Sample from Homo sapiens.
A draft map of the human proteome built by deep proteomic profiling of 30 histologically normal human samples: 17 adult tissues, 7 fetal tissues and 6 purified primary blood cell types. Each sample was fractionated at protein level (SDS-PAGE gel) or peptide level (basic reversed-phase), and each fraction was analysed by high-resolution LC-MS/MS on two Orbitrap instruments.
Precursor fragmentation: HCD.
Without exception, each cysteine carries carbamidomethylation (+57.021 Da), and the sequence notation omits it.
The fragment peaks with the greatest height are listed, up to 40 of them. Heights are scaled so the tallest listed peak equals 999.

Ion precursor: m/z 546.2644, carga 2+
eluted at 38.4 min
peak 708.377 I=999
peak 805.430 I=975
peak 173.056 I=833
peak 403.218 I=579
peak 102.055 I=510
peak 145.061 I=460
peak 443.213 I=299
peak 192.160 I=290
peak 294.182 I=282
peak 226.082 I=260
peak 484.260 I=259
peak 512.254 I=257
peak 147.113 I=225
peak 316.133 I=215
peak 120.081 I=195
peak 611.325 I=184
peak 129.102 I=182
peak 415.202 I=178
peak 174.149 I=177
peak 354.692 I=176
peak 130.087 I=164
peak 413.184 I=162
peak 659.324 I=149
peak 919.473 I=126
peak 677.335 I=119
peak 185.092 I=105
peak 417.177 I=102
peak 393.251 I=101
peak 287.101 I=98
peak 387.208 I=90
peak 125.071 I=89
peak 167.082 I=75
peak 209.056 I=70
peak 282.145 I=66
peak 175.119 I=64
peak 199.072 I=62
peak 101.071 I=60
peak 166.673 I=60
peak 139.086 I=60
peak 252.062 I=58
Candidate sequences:
  (carb)-ENPPSMVFK	confident
Formula: C48H74N12O15S | Calculated monoisotopic mass: 1090.5117 Da | Precursor error: +2.3 ppm | Intensity explained: 78% | Bond coverage: 7 of 8 | Protein match: Transgelin (TAGLN, Q01995) | Taxon: Homo sapiens | Precursor neutral mass: 1090.514 Da | Order not fixed by the main ion series: S5-M6
Annotated peaks:
  102.055 immonium E
  120.081 immonium F
  129.102 y1-H2O
  130.087 y1-NH3
  145.061 a1
  147.113 y1
  167.082 int(PS-H2O)
  173.056 b1
  185.092 int(PS)
  282.145 int(PPS)
  287.101 b2
  294.182 y2
  316.133 int(PSM)
  354.692 y6++
  393.251 y3
  403.218 y7++
  413.184 int(PPSM)
  415.202 int(PSMV)
  512.254 int(PPSMV)
  611.325 y5
  659.324 int(PPSMVF)
  708.377 y6
  805.430 y7
  919.473 y8